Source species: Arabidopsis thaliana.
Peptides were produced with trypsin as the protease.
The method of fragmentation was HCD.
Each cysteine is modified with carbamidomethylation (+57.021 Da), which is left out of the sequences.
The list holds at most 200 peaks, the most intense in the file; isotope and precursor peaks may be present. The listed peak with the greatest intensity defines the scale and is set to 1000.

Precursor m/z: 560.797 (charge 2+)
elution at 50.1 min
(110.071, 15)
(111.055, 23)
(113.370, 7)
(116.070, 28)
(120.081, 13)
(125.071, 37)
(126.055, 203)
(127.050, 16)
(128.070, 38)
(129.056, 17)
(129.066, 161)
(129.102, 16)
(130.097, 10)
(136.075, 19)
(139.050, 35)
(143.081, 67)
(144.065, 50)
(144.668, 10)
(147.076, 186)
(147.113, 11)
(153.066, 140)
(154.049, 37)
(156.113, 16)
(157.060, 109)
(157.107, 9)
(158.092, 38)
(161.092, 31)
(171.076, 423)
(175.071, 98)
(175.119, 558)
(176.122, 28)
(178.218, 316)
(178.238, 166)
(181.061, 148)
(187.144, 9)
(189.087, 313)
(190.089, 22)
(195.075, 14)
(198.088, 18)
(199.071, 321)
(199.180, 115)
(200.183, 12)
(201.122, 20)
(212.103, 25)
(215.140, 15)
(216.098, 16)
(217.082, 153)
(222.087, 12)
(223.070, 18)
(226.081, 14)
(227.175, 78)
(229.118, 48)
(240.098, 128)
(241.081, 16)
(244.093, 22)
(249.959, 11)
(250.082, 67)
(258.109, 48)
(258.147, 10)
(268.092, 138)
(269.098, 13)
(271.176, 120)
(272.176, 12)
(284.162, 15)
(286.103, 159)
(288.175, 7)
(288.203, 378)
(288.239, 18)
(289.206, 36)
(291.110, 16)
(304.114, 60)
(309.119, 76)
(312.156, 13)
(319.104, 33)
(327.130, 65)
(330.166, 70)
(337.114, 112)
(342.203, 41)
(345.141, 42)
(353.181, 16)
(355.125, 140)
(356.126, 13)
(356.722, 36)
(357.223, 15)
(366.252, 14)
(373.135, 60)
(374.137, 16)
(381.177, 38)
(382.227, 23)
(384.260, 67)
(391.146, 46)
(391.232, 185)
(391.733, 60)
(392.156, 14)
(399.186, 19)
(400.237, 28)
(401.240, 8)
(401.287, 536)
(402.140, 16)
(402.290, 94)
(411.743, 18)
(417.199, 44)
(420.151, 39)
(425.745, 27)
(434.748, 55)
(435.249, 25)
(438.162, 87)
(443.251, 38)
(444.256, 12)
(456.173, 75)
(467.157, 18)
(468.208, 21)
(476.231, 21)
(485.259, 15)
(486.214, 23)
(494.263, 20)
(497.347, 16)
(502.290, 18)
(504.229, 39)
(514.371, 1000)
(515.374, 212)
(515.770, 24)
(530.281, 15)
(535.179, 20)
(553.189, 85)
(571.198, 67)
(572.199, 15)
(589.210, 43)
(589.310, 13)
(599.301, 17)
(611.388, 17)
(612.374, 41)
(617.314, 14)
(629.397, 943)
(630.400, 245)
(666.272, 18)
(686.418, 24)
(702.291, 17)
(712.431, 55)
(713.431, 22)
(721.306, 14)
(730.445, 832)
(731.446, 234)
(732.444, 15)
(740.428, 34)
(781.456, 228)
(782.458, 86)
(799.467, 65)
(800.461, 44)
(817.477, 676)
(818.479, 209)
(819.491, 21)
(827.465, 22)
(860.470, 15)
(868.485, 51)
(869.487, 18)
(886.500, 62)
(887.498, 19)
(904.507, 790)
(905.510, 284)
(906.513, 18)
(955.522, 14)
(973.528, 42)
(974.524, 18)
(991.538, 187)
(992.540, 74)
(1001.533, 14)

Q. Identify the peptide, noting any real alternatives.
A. ESSSTDLLIR - 99%

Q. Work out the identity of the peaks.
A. 147.076 is internal-SS-CO, 157.060 is internal-SS-H2O, 157.107 is y1-H2O, 158.092 is y1-NH3, 175.071 is internal-SS, 175.119 is y1, 176.122 is y1 M+1, 189.087 is a2, 190.089 is a2 M+1, 199.071 is b2-H2O, 199.180 is internal-LL-CO, 200.183 is internal-LL-CO M+1, 201.122 is internal-DL-CO, 217.082 is b2, 227.175 is internal-LL, 229.118 is internal-DL, 271.176 is y2-NH3, 286.103 is b3-H2O, 288.203 is y2, 289.206 is y2 M+1, 304.114 is b3, 312.156 is internal-TDL-H2O, 330.166 is internal-TDL, 342.203 is internal-DLL, 356.722 is y6-H2O++, 357.223 is y6-H2O++ M+1, 373.135 is b4-H2O, 374.137 is b4-H2O M+1, 384.260 is y3-NH3, 391.146 is b4, 400.237 is y7-H2O++, 401.287 is y3, 402.290 is y3 M+1, 417.199 is internal-STDL, 443.251 is internal-TDLL, 444.256 is internal-TDLL M+1, 497.347 is y4-NH3, 514.371 is y4, 515.374 is y4 M+1, 589.210 is b6-H2O, 611.388 is y5-H2O, 612.374 is y5-NH3, 629.397 is y5, 630.400 is y5 M+1, 702.291 is b7-H2O, 712.431 is y6-H2O, 713.431 is y6-H2O M+1, 730.445 is y6, 731.446 is y6 M+1, 732.444 is y6 M+2, 799.467 is y7-H2O, 817.477 is y7, 818.479 is y7 M+1, 886.500 is y8-H2O, 887.498 is y8-H2O M+1, 904.507 is y8, 905.510 is y8 M+1, 906.513 is y8 M+2, 973.528 is y9-H2O, 974.524 is y9-H2O M+1, 991.538 is y9, 992.540 is y9 M+1